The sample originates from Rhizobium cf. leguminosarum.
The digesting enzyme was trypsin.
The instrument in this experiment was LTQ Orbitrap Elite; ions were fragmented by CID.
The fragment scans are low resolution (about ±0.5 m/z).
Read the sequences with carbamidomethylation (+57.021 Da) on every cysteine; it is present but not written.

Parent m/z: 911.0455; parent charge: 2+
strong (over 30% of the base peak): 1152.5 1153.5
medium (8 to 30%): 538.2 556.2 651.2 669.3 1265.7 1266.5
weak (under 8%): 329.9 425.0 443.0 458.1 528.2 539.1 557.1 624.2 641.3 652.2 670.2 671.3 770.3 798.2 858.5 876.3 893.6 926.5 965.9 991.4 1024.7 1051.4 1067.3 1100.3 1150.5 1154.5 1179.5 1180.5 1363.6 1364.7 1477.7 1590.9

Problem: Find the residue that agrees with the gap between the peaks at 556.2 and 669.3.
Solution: Gap of 113.1 observed, consistent with residue mass 113.1 for leucine or isoleucine (L/I).

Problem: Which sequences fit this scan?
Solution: LLSEILPEGVVNVILGR [high]

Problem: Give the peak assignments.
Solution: 425.0 is b4-18, 443.0 is b4, 458.1 is y4, 538.2 is b5-18, 539.1 is b5-18 isotope, 556.2 is b5, 641.3 is a6, 651.2 is b6-18, 652.2 is b6-18 isotope, 669.3 is b6, 670.2 is b6 isotope, 671.3 is y6, 770.3 is y7, 926.5 is y9, 1051.4 is b10, 1150.5 is b11, 1152.5 is y11, 1153.5 is y11 isotope, 1265.7 is y12, 1266.5 is y12 isotope, 1363.6 is b13, 1364.7 is b13 isotope

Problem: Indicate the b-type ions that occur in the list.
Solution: b4, b5, b6, b10, b11 and b13.

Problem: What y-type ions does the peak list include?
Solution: y4, y6, y7, y9, y11 and y12.

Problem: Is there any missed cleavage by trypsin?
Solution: None were missed.